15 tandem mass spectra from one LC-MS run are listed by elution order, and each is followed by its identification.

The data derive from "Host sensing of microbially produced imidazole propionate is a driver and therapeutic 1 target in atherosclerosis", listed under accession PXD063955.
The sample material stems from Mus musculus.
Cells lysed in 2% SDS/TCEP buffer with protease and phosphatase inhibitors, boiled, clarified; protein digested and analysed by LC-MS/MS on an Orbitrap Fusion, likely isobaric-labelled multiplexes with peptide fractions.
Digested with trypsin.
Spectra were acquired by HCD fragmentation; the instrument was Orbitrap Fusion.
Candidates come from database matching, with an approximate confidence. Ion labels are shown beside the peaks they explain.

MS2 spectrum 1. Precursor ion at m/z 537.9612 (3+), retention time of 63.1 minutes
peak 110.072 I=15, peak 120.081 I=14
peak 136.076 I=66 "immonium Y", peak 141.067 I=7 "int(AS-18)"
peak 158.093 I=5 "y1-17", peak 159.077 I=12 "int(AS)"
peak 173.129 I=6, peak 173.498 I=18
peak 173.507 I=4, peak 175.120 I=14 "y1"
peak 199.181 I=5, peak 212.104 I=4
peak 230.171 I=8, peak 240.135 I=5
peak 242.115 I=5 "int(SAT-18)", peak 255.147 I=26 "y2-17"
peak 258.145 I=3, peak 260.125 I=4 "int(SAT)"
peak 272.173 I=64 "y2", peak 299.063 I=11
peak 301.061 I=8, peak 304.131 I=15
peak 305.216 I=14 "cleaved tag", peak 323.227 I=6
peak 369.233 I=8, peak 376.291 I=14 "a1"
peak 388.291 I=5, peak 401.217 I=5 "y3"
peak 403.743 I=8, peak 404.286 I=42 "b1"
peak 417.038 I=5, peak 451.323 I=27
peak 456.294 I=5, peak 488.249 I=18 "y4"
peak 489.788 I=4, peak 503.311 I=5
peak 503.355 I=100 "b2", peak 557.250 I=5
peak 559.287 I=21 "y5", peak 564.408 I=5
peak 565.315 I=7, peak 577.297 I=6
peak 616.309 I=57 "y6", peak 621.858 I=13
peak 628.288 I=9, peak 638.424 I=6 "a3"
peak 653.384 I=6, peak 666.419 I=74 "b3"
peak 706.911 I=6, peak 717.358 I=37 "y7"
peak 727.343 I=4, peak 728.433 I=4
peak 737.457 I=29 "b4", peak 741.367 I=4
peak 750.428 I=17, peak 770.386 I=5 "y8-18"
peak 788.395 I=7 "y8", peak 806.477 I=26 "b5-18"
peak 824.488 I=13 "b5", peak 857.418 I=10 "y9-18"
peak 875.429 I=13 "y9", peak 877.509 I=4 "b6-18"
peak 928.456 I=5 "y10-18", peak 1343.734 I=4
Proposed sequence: [TMTpro]-VVYASATGASEPR
Reliability: very strong, 99%
Modified residues: a TMTpro tag on the N-terminus
Monoisotopic mass: 1610.8589 Da
Cleavages seen: 12 of 12
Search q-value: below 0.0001

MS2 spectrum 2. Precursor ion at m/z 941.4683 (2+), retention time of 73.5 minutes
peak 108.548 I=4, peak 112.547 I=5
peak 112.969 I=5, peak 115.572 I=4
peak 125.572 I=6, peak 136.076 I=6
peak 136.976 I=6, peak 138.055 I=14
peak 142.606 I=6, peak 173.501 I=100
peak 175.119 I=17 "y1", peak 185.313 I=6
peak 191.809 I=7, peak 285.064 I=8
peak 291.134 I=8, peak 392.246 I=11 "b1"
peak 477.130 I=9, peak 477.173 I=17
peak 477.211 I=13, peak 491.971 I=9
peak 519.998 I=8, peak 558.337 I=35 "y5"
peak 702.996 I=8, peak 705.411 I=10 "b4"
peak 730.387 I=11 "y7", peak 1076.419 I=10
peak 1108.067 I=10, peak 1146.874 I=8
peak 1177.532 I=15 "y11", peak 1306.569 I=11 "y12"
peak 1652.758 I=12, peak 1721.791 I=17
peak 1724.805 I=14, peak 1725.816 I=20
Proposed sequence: [TMTpro]-SLAEAC[Carbamidomethyl]SEGDVNAVR
Reliability: strong, 90%
Modified residues: a TMTpro tag on the N-terminus and carbamidomethylation on C6
Monoisotopic mass: 1880.9223 Da
Cleavages seen: 6 of 14
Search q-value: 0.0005

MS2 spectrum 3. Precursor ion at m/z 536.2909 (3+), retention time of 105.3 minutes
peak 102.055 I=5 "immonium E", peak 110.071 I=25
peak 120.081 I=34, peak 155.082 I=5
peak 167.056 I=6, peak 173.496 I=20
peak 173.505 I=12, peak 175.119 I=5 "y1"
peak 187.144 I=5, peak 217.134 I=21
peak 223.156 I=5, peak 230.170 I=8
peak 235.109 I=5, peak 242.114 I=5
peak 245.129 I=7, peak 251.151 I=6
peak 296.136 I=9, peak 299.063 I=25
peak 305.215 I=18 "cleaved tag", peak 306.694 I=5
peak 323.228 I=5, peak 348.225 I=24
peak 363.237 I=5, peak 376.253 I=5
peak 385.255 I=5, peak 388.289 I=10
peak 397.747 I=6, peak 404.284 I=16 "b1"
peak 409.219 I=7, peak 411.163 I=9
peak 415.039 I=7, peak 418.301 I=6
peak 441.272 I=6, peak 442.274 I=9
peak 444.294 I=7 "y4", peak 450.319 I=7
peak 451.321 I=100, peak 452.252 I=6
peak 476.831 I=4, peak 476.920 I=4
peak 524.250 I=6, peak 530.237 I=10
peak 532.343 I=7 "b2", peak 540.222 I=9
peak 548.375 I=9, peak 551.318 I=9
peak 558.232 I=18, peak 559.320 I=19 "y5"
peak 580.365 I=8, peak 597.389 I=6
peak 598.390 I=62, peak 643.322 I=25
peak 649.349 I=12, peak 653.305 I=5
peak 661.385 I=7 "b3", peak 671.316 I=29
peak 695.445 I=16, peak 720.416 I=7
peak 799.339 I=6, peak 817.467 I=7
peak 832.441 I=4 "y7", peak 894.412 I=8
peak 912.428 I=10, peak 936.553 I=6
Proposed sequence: [TMTpro]-VQENC[Carbamidomethyl]IDLVGR
Reliability: strong, 90%
Modified residues: a TMTpro tag on the N-terminus and carbamidomethylation on C5
Monoisotopic mass: 1605.8469 Da
Cleavages seen: 7 of 10
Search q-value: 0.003

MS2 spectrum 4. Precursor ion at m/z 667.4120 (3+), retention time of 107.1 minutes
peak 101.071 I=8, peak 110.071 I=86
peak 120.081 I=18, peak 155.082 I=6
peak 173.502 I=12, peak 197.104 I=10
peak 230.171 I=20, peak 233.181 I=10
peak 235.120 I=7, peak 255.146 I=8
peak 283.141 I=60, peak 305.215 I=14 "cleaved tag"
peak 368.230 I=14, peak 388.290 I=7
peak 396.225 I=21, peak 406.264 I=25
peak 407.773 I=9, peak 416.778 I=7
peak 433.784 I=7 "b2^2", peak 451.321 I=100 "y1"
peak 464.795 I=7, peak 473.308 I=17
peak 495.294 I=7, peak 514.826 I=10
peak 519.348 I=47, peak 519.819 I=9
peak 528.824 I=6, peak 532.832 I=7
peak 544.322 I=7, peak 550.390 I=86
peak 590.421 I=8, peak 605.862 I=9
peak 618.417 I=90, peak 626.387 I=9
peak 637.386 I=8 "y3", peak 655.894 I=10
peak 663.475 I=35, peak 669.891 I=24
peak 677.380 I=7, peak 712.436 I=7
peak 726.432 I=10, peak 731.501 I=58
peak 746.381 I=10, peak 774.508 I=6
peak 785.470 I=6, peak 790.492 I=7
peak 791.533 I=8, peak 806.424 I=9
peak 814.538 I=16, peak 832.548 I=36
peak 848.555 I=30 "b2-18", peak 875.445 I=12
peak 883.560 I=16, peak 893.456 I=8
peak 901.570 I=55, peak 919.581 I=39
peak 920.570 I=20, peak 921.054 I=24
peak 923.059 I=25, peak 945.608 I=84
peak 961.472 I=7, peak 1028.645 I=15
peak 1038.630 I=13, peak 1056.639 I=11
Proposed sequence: [TMTpro]-K[TMTpro]EIAAELGEK[TMTpro]
Reliability: strong, 90%
Modified residues: a TMTpro tag on the N-terminus, a TMTpro tag on K1 and a TMTpro tag on K10
Monoisotopic mass: 1999.2135 Da
Cleavages seen: 3 of 9
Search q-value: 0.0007
Probably co-isolated: [TMTpro]-TIVITSHPGQIVK[TMTpro]/3 at m/z 667.75, with 519.348 is b2, 550.390 is y2, 618.417 is b3, 663.475 is y3, 731.501 is b4, 791.533 is y4, 832.548 is b5, 919.581 is b6, 945.608 is y6, 1056.639 is b7

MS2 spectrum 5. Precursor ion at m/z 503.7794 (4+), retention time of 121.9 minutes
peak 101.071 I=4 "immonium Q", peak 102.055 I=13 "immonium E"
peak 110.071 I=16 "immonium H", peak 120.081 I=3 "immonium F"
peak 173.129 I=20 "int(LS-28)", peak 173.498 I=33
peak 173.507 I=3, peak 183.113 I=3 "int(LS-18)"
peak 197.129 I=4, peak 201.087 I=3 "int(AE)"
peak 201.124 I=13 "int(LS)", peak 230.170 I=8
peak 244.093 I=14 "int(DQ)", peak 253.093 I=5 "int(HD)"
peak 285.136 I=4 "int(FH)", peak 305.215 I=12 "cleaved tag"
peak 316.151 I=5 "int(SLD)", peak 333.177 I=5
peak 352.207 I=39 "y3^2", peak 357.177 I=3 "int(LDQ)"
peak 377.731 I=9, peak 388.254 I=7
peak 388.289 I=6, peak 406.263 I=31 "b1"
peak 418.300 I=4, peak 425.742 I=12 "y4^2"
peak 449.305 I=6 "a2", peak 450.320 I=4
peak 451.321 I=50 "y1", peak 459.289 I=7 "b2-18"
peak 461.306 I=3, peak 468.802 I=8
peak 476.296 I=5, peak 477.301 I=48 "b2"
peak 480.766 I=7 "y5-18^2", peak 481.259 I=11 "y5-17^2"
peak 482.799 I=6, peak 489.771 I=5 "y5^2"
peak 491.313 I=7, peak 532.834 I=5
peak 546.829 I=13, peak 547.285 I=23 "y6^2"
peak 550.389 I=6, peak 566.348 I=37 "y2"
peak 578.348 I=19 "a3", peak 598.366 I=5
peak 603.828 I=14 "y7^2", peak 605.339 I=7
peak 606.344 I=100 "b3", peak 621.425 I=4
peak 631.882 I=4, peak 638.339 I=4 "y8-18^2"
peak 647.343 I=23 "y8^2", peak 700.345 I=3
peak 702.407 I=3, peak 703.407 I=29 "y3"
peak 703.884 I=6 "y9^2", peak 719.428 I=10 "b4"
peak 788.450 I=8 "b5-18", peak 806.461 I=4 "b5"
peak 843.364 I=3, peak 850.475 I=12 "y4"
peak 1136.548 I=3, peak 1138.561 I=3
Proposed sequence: [TMTpro]-TAELSLDQFHDK[TMTpro]
Reliability: very strong, 99%
Modified residues: a TMTpro tag on the N-terminus and a TMTpro tag on K12
Monoisotopic mass: 2011.0872 Da
Cleavages seen: 11 of 11
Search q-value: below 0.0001

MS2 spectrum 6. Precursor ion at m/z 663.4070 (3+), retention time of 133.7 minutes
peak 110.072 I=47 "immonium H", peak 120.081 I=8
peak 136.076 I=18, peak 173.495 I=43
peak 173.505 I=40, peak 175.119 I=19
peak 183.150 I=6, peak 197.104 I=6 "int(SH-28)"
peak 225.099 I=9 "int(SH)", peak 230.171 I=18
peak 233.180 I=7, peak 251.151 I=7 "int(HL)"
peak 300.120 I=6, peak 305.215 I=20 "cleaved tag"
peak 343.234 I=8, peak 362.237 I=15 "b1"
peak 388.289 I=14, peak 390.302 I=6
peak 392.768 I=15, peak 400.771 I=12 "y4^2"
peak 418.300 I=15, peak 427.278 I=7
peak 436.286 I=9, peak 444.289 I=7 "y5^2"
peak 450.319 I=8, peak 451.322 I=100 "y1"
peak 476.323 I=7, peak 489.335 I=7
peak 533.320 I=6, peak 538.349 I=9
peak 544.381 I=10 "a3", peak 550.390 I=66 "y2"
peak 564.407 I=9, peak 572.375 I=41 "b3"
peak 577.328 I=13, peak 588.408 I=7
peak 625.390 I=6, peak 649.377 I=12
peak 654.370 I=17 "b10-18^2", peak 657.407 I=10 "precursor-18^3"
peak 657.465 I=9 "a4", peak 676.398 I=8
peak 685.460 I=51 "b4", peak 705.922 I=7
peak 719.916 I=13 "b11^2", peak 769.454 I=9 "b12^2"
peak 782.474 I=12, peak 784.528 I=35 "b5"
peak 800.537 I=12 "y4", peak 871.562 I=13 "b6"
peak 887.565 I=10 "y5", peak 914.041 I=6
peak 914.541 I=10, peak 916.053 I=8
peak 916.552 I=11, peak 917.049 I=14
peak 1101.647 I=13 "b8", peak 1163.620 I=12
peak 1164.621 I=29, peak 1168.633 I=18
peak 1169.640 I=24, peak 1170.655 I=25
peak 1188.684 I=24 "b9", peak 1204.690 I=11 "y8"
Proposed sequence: [TMTpro]-GPLLVSTESHLVK[TMTpro]
Reliability: very strong, 99%
Modified residues: a TMTpro tag on the N-terminus and a TMTpro tag on K13
Monoisotopic mass: 1987.1963 Da
Cleavages seen: 9 of 12
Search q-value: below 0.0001

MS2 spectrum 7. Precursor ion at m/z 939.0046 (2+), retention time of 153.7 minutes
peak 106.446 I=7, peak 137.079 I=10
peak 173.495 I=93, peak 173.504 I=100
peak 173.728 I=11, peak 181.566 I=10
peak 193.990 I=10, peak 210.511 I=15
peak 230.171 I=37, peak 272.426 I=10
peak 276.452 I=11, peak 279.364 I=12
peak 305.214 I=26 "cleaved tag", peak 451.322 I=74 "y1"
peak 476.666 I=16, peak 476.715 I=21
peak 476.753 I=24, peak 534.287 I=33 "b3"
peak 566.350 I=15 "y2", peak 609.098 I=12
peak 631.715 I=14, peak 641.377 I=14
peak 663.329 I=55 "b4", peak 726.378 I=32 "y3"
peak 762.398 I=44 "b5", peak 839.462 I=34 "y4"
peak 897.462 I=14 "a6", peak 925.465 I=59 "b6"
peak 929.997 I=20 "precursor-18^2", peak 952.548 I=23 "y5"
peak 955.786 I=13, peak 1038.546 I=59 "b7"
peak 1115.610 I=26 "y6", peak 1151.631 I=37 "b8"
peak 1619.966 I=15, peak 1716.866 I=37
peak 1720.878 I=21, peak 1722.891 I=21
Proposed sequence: [TMTpro]-GGDEVYLLC[Carbamidomethyl]DK[TMTpro]
Reliability: very strong, 99%
Modified residues: a TMTpro tag on the N-terminus, carbamidomethylation on C9 and a TMTpro tag on K11
Monoisotopic mass: 1875.9897 Da
Cleavages seen: 8 of 10
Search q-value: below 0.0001

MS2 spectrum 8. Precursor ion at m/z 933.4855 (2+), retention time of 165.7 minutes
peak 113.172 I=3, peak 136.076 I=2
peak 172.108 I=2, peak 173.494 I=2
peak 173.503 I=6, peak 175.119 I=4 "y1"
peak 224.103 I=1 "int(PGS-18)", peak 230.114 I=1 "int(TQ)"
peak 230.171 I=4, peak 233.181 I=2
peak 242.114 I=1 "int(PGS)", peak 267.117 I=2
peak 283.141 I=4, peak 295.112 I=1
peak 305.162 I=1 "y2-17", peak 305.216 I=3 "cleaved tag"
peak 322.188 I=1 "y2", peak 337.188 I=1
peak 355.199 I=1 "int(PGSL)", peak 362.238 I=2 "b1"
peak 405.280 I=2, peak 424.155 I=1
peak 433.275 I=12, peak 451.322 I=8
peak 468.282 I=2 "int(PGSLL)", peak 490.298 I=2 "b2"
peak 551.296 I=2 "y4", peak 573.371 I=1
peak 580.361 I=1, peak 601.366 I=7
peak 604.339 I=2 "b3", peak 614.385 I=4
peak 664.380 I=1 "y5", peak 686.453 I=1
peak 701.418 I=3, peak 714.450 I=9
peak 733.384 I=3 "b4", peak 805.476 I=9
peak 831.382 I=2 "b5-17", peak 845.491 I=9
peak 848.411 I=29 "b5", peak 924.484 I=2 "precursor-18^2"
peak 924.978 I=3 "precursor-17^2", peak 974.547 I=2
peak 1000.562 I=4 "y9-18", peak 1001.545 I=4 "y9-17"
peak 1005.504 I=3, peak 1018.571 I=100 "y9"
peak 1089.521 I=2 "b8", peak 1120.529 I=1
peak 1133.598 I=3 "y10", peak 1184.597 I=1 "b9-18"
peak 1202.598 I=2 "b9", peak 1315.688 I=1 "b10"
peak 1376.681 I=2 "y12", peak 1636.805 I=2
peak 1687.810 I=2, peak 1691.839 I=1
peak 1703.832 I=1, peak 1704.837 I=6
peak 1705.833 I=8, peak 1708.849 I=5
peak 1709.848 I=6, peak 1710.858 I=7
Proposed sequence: [TMTpro]-GQNEDPGSLLTQFR
Reliability: very strong, 99%
Modified residues: a TMTpro tag on the N-terminus
Monoisotopic mass: 1864.9604 Da
Cleavages seen: 10 of 13
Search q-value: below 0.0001
Probably co-isolated: [TMTpro]-QPAIMPGQSYGLEDGSC[Carbamidomethyl]SYK[TMTpro]/3 at m/z 932.80, with 451.322 is y1, 601.366 is b3, 614.385 is y2, 701.418 is y3, 714.450 is b4, 845.491 is b5, 1005.504 is y6, 1120.529 is y7

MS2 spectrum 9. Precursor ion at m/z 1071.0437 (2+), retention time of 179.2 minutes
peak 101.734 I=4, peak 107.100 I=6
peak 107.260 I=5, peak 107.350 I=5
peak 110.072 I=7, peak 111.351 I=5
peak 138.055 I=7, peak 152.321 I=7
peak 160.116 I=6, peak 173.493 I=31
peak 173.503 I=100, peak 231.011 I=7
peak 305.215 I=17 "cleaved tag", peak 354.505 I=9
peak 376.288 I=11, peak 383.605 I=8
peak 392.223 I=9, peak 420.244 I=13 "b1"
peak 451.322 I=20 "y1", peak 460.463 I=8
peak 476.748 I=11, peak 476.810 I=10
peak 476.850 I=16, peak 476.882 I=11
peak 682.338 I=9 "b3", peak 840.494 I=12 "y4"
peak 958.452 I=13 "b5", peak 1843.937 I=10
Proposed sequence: [TMTpro]-DFDFESANAQFNK[TMTpro]
Reliability: strong, 90%
Modified residues: a TMTpro tag on the N-terminus and a TMTpro tag on K13
Monoisotopic mass: 2140.0722 Da
Cleavages seen: 5 of 12
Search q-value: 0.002

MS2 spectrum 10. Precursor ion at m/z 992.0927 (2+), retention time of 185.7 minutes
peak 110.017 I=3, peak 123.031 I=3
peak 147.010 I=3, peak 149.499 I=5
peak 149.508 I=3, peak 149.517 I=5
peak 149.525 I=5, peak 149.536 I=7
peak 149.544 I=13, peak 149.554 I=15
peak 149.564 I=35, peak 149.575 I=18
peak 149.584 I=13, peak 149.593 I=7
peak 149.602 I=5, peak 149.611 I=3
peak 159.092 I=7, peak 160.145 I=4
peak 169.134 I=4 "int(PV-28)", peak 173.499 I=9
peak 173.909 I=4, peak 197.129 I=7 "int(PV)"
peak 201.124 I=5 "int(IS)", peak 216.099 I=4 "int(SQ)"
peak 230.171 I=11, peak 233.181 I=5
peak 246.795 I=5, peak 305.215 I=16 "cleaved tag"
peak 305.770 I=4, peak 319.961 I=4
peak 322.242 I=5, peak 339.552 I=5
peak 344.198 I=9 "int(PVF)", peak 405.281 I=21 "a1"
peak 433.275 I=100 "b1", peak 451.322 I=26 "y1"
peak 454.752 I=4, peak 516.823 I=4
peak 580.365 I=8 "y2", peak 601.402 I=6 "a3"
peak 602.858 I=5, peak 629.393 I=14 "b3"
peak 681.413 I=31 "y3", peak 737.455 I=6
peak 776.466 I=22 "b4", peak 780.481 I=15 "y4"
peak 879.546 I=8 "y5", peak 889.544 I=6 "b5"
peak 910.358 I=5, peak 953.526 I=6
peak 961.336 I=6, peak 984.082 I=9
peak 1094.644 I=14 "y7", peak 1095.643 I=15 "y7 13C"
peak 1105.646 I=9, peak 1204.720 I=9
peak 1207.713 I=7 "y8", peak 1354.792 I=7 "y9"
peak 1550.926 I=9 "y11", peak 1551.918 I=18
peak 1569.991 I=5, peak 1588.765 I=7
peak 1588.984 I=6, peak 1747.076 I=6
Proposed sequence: [TMTpro]-QPVFISQVVTEK[TMTpro]
Reliability: very strong, 99%
Modified residues: a TMTpro tag on the N-terminus and a TMTpro tag on K12
Monoisotopic mass: 1982.1698 Da
Cleavages seen: 9 of 11
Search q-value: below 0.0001

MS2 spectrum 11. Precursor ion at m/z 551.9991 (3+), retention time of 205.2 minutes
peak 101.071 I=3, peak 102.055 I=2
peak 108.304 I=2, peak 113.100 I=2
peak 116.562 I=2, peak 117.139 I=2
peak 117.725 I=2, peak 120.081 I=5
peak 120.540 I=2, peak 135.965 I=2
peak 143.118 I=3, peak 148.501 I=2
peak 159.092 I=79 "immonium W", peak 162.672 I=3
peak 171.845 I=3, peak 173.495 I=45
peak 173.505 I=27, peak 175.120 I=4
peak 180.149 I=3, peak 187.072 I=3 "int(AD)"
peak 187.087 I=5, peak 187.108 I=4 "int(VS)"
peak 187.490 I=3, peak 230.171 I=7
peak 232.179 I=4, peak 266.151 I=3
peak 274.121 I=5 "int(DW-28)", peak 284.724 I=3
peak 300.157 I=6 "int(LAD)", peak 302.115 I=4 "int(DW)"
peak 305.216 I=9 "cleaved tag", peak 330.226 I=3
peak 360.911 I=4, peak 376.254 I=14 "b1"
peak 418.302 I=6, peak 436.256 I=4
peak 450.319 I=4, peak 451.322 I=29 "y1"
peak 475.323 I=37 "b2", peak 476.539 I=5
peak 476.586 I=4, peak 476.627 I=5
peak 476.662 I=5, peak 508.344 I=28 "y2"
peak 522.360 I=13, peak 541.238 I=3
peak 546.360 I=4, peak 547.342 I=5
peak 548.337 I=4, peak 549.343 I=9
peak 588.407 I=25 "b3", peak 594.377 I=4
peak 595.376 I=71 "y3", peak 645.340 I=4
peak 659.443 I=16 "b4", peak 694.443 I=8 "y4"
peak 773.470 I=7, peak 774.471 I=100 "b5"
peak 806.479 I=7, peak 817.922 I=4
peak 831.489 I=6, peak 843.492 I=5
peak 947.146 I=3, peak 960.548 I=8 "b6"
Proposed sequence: [TMTpro]-AVLADWVSGK[TMTpro]
Reliability: very strong, 99%
Modified residues: a TMTpro tag on the N-terminus and a TMTpro tag on K10
Monoisotopic mass: 1652.9747 Da
Cleavages seen: 9 of 9
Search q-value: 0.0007

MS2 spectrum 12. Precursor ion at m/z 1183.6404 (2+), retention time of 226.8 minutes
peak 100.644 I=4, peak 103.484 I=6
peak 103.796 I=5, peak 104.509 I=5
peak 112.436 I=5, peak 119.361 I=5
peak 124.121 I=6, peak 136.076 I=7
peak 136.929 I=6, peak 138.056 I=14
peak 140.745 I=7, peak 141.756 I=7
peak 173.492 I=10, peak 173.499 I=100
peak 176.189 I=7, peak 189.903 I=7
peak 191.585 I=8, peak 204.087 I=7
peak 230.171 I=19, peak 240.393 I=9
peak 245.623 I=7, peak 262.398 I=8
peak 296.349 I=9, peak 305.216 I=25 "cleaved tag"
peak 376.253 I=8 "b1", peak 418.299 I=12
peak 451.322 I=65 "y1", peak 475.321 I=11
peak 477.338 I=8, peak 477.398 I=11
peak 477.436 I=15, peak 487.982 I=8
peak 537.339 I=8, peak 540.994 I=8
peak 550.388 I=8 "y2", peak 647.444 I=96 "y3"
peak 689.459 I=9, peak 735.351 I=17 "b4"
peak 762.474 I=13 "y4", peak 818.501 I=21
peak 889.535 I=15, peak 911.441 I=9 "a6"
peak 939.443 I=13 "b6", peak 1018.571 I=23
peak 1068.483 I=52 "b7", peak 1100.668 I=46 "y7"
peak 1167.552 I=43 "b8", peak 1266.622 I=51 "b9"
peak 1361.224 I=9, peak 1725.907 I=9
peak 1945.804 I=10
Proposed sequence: [TMTpro]-ADEDGFEVVPIQDPVK[TMTpro]
Reliability: very strong, 99%
Modified residues: a TMTpro tag on the N-terminus and a TMTpro tag on K16
Monoisotopic mass: 2365.2662 Da
Cleavages seen: 10 of 15
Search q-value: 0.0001

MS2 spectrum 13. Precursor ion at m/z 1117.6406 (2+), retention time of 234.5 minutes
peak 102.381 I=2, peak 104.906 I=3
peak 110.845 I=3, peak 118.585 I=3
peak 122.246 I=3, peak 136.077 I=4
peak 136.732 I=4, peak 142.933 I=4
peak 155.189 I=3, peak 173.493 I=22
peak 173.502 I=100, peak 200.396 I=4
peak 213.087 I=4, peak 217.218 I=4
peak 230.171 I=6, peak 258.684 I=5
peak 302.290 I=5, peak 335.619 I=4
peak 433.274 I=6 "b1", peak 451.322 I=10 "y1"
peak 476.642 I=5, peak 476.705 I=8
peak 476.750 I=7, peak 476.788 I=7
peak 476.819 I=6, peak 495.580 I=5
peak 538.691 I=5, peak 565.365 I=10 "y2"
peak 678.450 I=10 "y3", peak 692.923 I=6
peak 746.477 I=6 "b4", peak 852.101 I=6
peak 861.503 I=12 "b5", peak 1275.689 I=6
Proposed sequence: [TMTpro]-QSLIDWNNPAIINK[TMTpro]
Reliability: very strong, 99%
Modified residues: a TMTpro tag on the N-terminus and a TMTpro tag on K14
Monoisotopic mass: 2233.2716 Da
Cleavages seen: 6 of 13
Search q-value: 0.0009

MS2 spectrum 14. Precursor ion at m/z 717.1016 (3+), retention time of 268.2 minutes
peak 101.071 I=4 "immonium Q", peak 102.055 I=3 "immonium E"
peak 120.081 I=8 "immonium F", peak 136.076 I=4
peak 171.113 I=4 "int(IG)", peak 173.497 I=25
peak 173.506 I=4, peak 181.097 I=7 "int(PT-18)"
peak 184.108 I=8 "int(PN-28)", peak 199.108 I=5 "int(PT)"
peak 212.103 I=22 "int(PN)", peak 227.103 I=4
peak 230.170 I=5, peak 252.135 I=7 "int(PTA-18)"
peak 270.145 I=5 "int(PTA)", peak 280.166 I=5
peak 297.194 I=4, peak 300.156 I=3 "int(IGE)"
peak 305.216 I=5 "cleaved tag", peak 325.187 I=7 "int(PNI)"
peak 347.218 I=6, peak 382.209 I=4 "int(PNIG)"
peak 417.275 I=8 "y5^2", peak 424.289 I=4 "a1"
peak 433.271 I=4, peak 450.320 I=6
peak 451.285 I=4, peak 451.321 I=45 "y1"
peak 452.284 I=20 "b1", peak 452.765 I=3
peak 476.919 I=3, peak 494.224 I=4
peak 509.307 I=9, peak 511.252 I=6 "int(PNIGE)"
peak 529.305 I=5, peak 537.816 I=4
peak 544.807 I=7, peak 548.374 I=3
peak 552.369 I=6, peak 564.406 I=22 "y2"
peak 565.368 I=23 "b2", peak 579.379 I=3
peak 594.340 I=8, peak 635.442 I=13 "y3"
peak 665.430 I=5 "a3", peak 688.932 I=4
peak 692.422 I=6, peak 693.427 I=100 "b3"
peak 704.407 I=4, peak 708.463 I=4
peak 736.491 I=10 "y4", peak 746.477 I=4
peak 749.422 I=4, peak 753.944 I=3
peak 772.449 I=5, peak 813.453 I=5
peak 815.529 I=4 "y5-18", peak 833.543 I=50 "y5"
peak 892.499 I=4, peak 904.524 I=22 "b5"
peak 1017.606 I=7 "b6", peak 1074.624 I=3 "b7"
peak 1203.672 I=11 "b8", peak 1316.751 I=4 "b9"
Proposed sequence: [TMTpro]-FIQPNIGELPTALK[TMTpro]
Reliability: very strong, 99%
Modified residues: a TMTpro tag on the N-terminus and a TMTpro tag on K14
Monoisotopic mass: 2148.2804 Da
Cleavages seen: 12 of 13
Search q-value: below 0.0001

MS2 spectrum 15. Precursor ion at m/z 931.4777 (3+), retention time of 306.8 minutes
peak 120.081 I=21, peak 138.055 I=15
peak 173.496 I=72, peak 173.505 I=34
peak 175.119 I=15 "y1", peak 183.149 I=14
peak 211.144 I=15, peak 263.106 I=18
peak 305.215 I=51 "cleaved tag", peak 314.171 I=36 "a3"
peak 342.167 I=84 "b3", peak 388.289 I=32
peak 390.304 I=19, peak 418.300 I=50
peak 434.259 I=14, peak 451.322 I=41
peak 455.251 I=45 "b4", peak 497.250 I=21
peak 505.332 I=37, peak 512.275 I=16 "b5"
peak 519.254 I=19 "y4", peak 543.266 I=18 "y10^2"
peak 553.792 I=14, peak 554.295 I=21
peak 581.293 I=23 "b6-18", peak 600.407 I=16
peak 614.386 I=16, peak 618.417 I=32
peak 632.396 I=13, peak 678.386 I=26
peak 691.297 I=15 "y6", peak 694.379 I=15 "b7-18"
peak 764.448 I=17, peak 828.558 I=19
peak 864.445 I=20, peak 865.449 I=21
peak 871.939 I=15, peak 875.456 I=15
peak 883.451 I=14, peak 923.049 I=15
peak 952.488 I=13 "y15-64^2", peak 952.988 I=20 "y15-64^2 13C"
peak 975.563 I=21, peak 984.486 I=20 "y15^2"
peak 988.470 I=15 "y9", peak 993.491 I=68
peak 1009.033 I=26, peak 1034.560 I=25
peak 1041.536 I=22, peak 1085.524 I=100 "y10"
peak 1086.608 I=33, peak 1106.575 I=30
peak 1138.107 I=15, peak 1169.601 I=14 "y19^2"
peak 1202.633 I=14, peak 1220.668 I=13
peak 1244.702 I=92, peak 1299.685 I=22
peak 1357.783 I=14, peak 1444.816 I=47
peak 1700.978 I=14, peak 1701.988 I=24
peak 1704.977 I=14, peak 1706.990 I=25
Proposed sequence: [Acetyl]-ADLLGSILSSM[Oxidation]EK[TMTpro]PPSLGDQESR
Reliability: strong, 90%
Modified residues: acetylation on the N-terminus, oxidation on M11 and a TMTpro tag on K13
Monoisotopic mass: 2791.4234 Da
Cleavages seen: 9 of 22
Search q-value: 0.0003
Probably co-isolated: [TMTpro]-ELMGEEILGASLSAPLTC[Carbamidomethyl]YK[TMTpro]/3 at m/z 930.84, with 451.322 is y1, 614.386 is y2, 678.386 is b3, 864.445 is b5, 993.491 is b6, 1106.575 is b7